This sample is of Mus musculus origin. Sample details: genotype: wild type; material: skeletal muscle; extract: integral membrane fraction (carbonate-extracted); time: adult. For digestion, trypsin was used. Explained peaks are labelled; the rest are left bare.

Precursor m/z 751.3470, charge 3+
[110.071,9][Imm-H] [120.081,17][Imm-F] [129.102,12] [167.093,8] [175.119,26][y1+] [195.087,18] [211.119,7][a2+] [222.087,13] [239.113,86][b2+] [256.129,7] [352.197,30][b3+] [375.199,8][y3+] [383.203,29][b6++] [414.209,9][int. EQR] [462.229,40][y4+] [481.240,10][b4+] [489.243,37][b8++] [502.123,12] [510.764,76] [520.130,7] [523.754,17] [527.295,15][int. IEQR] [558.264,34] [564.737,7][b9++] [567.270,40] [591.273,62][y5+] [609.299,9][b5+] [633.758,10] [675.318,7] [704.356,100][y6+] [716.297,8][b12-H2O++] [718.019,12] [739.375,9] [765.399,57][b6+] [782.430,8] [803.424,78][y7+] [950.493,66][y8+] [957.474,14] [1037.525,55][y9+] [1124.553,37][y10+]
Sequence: THIEQRPDC(triox)SSFVIESAER
Assignment confidence: highly likely
Runners-up: none close
Theoretical neutral mass: 2251.0175 Da
Error: +0.7 ppm
Intensity explained: 72%
Bond coverage: 15 of 18
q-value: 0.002
Species: Mus musculus
Neutral mass: 2251.019 Da
Residues whose order the peaks leave open: T1-H2, P7-D8, A17-E18